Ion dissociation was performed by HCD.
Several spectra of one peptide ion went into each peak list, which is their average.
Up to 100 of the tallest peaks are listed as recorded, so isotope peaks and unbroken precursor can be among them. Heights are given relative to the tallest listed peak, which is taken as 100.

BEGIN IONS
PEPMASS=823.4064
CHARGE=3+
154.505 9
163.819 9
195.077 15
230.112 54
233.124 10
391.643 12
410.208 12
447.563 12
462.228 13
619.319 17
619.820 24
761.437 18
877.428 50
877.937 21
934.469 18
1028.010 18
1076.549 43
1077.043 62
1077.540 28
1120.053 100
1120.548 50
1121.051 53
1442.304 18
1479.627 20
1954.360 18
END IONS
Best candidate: TQSPSTLSASVGDRVTITC[+57.0215]SASSR (possible)
Ions assigned: 230.11 b2, 619.32 y11(2+), 619.82 y11(2+) M+1, 877.43 y17(2+), 877.94 y17(2+) M+1, 1028.01 y20(2+), 1120.05 y22(2+), 1120.55 y22(2+) M+1, 1121.05 y22(2+) M+2